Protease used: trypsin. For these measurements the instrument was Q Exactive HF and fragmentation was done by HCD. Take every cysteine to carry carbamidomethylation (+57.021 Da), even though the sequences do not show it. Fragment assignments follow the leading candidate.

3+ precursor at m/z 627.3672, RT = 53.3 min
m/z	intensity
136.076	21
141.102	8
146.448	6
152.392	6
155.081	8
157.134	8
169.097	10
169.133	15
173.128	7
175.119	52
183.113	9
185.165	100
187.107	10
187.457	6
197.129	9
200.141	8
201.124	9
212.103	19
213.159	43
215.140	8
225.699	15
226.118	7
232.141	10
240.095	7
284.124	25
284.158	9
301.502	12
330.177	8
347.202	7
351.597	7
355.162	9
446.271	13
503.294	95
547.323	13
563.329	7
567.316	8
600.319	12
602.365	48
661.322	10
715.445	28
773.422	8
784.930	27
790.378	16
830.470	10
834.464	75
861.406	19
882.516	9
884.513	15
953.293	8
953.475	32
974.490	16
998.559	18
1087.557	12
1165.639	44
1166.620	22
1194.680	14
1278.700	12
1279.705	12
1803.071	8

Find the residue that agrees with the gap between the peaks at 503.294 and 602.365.
The residue matching the gap of 99.071 is valine (V), residue mass 99.068.

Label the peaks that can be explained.
- 175.119: y1
- 347.202: y3
- 446.271: y4
- 503.294: y5
- 602.365: y6
- 715.445: y7
- 830.470: y8
- 998.559: y10
- 1194.680: y12
- 784.930: y15^2
- 834.464: y16^2
- 213.159: b2
- 882.516: b8
- 1165.639: b11
- 330.177: y3-17
- 185.165: a2
- 141.102: int(PA-28)
- 169.097: int(PA)
- 169.133: int(PV-28)
- 187.107: int(VS)
- 197.129: int(PV)
- 284.124: int(PAD)

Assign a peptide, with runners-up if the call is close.
LVVSMRPVPADLVGVATR
Certainty: 99%

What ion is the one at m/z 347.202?
Assignment for m/z 347.202: y3, i.e. the last 3 residues (ATR), charge 1+.